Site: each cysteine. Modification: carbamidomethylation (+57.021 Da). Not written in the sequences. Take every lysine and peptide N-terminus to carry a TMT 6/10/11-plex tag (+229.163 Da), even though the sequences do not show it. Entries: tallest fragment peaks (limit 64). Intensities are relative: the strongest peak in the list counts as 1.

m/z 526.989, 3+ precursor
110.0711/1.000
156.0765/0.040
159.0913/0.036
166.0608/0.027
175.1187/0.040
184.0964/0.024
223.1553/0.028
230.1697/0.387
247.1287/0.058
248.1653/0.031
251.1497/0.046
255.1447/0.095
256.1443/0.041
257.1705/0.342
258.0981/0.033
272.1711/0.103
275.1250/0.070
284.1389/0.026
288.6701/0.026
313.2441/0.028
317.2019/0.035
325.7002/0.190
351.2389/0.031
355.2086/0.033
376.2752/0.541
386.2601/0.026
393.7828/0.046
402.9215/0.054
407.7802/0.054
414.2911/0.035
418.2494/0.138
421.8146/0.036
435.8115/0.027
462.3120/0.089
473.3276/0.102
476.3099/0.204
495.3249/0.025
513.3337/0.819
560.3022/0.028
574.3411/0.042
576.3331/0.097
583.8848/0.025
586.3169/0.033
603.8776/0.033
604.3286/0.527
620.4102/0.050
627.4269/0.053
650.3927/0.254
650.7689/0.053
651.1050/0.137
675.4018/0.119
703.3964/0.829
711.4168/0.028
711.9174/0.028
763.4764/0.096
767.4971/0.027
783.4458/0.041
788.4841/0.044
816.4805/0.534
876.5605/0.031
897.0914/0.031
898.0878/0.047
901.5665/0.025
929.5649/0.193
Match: STWVILHHK (confident, 99%)
PTMs: only the fixed ones
Molecular formula: C69[13C]8H121N17[15N]2O16
Theoretical neutral mass: 1577.9448 Da
Bond coverage: 8 of 8
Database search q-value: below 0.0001
Taxon: Mus musculus
Stretches of unproven order: none
Peak assignments: 110.07 (immonium H) | 703.40 (b4+) | 513.33 (y2+) | 376.28 (y1+) | 816.48 (b5+) | 604.33 (b3+) | 230.17 (cleaved tag) | 257.17 (y2++) | 650.39 (y3+) | 929.56 (b6+) | 325.70 (y3++) | 418.25 (b2+) | 675.40 (a4+) | 576.33 (a3+) | 763.48 (y4+) | 275.13 (internal-HH) | 247.13 (internal-HH-CO) | 251.15 (internal-LH) | 788.48 (a5+) | 159.09 (immonium W) | 317.20 (b1+) | 586.32 (b3-H2O+) | 876.56 (y5+) | 223.16 (internal-LH-CO) | 495.32 (y2-H2O+) | 901.57 (a6+)

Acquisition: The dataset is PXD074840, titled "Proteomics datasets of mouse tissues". The sample originates from Mus musculus. Experimental condition: strain: C57BL/6N; sex: male and female mixed in TMT set. Digestion protease: trypsin. The measurements used Orbitrap Exploris 240 as the mass spectrometer and HCD for fragmentation.